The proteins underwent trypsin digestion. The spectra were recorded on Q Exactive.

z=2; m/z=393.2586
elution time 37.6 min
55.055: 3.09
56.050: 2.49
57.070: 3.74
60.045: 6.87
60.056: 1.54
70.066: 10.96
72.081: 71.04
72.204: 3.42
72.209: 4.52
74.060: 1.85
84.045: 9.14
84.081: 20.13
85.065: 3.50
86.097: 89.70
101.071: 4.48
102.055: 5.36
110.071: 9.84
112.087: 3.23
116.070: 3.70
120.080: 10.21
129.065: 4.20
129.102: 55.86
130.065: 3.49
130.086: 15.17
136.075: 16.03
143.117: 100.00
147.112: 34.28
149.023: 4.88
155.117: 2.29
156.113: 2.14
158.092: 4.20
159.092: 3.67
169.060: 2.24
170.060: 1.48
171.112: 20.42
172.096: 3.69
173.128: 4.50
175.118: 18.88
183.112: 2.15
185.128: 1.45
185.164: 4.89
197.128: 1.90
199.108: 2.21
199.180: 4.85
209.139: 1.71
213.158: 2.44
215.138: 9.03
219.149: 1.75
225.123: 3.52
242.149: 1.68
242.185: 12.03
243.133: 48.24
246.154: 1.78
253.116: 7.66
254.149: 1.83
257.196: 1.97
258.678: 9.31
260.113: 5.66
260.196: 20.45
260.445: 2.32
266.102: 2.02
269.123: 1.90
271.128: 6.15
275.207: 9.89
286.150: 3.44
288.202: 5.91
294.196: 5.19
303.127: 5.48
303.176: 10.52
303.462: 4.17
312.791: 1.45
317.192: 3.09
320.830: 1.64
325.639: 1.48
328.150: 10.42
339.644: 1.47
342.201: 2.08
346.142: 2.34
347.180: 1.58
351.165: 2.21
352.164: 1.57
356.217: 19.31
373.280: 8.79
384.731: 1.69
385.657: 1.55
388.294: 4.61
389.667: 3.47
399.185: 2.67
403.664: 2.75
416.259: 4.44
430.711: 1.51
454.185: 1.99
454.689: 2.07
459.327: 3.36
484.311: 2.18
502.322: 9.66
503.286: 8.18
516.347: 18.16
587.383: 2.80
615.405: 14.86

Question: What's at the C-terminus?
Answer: K, that is, lysine.

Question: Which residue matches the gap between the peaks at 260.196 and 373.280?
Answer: The two peaks differ by 113.084; this matches leucine or isoleucine (L/I), residue mass 113.084.

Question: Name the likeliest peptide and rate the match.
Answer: AVIEIIK (prob. 90%); alternatively LGLELLK (prob. 5%)

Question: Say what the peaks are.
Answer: 72.081 V immonium | 84.045 E-H2O immonium | 84.081 K-NH3 immonium | 86.097 L/I immonium | 102.055 E immonium | 129.102 y1-H2O | 130.086 y1-NH3 | 143.117 a2 | 147.112 y1 | 171.112 b2 | 185.164 int. VI-CO | 213.158 int. VI | 215.138 int. IE-CO | 225.123 int. IE-H2O | 242.185 y2-H2O | 243.133 int. IE | 260.196 y2 | 342.201 int. VIE | 356.217 int. IEI | 373.280 y3 | 484.311 y4-H2O | 502.322 y4 | 615.405 y5

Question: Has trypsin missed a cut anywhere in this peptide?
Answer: No missed sites.

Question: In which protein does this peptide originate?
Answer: Nucleotide-binding protein NITMOv2_0611 (NITMOv2_0611, A0A0K2G8W6), residues 63 to 69.